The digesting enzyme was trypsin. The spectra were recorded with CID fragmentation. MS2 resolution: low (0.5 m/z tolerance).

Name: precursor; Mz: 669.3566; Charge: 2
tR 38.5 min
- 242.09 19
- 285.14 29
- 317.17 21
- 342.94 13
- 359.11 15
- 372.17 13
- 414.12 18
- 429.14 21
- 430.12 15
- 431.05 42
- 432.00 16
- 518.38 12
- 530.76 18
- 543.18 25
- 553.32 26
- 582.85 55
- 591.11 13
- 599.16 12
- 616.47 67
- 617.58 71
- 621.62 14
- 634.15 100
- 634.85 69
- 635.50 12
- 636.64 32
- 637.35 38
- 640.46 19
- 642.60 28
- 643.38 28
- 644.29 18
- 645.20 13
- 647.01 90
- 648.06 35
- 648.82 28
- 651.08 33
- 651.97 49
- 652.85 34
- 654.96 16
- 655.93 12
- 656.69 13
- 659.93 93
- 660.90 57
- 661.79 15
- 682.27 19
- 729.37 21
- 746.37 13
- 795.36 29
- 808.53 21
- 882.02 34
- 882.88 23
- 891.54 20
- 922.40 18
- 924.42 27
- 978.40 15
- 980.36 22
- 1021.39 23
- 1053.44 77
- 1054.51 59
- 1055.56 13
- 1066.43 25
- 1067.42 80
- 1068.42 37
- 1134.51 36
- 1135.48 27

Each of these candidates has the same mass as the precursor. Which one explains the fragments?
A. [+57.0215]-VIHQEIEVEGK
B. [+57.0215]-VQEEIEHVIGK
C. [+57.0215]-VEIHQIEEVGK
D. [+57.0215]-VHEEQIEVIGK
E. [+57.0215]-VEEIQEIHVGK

The answer is [+57.0215]-VQEEIEHVIGK, option B.

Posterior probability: 85%
What each peak is:
y3	317.17
y5	553.32
y6	682.27
y7	795.36
y8	924.42
y9	1053.44
b2	285.14
b3	414.12
b4	543.18
b7	922.40
b8	1021.39
b9	1134.51
parent-H2O++	659.93
y9 iso1	1054.51
b9 iso1	1135.48